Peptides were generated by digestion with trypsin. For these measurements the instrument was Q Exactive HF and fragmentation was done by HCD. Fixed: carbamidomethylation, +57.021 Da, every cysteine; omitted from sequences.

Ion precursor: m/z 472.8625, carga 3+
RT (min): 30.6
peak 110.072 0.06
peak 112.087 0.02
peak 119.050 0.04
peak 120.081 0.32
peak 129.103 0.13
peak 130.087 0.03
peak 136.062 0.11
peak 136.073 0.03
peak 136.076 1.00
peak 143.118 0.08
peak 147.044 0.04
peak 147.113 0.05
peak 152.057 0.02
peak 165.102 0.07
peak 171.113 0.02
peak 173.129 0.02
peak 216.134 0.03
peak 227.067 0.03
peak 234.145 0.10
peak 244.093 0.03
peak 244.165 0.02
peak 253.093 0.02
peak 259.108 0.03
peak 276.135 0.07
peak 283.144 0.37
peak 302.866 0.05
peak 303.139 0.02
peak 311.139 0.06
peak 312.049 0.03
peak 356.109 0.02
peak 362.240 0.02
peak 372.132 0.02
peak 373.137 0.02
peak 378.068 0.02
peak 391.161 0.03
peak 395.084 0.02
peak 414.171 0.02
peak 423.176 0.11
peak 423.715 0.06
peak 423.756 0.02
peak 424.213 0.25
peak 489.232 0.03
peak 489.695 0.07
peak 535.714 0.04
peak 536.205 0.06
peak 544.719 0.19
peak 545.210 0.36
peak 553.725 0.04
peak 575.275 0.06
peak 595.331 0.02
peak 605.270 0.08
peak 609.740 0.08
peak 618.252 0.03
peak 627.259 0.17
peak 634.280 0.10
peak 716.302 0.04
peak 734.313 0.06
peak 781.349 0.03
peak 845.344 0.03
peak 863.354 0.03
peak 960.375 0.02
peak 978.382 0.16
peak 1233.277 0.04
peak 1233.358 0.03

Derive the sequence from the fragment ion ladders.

The precursor m/z of 472.8625 at charge 3+ translates to a neutral mass of 1415.566 Da.

Series: y; read from: C-terminus; start: water plus a proton (19.018):
y1 147.113: +128.095 = K
y2 234.145: +87.032 = S
y3 362.240: +128.095 = K
y4 605.270: +243.030 = Y(+79.97)
y5 734.313: +129.043 = E
y6 863.354: +129.041 = E
y7 978.382: +115.028 = D
From the last y ion up to MH+: 438.19 = an open gap

Reading, N- to C-terminus: [438.19 Da]DEEY[+79.9663]KSK (unresolved stretches are given as masses).

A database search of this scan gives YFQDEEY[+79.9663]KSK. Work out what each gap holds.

438.19 Da is YFQ, whose residues add up to 438.190.
Calculated mass 1415.565 Da; observed 1415.566 Da.

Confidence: firm
Assignments: y1 (147.113), y2 (234.145), y3 (362.240), y4 (605.270), y4(2+) (303.139), y5 (734.313), y6 (863.354), y7 (978.382), y7(2+) (489.695), y8(2+) (553.725), y9(2+) (627.259), b2 (311.139), y1-18 (129.103), y1-17 (130.087), y2-18 (216.134), y5-18 (716.302), y6-18 (845.344), y6-18(2+) (423.176), y7-18 (960.375), y8-18(2+) (544.719), y8-17(2+) (545.210), y9-18(2+) (618.252), a2 (283.144), int(QD) (244.093), int(FQ) (276.135), int(Y[+79.9663]K) (372.132), int(QDE) (373.137), int(FQD) (391.161), imm. F (120.081), imm. Y (136.076)